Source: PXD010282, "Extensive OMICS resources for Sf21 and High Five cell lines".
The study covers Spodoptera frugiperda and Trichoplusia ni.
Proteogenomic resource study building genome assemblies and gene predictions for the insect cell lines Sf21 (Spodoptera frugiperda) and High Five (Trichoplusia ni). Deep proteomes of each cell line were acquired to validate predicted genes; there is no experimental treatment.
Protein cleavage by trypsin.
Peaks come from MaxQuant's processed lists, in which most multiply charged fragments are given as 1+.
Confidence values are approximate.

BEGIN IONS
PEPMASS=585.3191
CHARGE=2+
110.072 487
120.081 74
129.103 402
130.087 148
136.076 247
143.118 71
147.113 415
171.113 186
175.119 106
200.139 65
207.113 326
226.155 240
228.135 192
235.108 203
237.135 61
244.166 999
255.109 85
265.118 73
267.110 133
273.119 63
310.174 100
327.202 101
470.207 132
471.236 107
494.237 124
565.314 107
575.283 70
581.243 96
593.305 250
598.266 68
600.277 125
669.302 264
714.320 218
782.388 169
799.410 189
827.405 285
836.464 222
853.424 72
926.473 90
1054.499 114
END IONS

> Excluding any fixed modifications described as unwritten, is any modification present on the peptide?
None to report.

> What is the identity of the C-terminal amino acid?
K = lysine.

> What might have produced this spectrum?
SFVHEGGLVPK
Confidence: very high

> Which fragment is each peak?
110.072 = imm H; 120.081 = imm F; 129.103 = y1-18; 130.087 = y1-17; 143.118 = int(GL-28); 147.113 = y1; 171.113 = int(GL); 207.113 = a2; 226.155 = y2-18; 228.135 = int(GGL); 235.108 = b2; 237.135 = int(VH); 244.166 = y2; 267.110 = int(HE); 327.202 = int(GGLV); 471.236 = b4; 600.277 = b5; 714.320 = b7; 799.410 = a8; 827.405 = b8; 836.464 = y8; 926.473 = b9

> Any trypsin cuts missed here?
None present.

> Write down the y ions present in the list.
y1, y2 and y8.

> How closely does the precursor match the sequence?
Against the calculated m/z of 585.3193, the error is -0.4 ppm.

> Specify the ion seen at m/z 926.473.
The identity of the m/z 926.473 peak is b9: the first 9 residues (SFVHEGGLV), charge 1+.